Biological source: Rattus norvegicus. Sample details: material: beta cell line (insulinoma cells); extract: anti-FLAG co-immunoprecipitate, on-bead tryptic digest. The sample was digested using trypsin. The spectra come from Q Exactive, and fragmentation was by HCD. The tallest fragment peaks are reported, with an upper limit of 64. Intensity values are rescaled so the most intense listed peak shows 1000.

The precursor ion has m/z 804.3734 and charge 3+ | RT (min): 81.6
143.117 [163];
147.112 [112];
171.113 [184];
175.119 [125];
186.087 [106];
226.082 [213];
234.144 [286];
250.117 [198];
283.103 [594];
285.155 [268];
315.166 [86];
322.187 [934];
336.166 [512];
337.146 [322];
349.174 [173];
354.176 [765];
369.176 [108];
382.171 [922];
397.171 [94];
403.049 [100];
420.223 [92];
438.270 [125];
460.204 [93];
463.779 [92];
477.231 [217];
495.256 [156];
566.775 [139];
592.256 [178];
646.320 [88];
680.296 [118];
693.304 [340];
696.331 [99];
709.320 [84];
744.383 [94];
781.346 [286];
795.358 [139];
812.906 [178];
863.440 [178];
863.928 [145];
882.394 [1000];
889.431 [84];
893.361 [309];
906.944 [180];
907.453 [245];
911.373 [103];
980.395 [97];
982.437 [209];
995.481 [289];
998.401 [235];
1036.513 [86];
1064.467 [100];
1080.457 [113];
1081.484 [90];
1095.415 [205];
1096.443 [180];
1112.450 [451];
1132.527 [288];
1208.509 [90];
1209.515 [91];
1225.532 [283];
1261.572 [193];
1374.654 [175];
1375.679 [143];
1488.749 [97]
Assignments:
- 175.119: y1+ +R
- 322.187: y2+ +F
- 680.296: y5+ +NED
- 781.346: y6+ +T
- 882.394: y7+ +T
- 995.481: y8+ +I
- 1132.527: y9+ +H
- 566.775: y9++
- 1261.572: y10+ +E
- 1374.654: y11+ +L
- 744.383: y12++ +L
- 812.906: y13++ +H
- 863.440: y14++ +T
- 906.944: y15++ +S
- 982.437: y16++ +C[Trioxidation]
- 171.113: b2+ +VA
- 285.155: b3+ +N
- 382.171: y6-H2O++
- 143.117: a2+
- 186.087: int(AN)
- 907.453: y15++ iso1
Candidates:
  VANYC[Trioxidation]STHLLEHITTNEDFR - 0.90
Intensity explained: 43%
Backbone bonds with an ion: 16 of 19
Organism: Rattus norvegicus
Precursor neutral mass: 2410.098 Da
Stretches of unproven order: V1-A2, N16-D18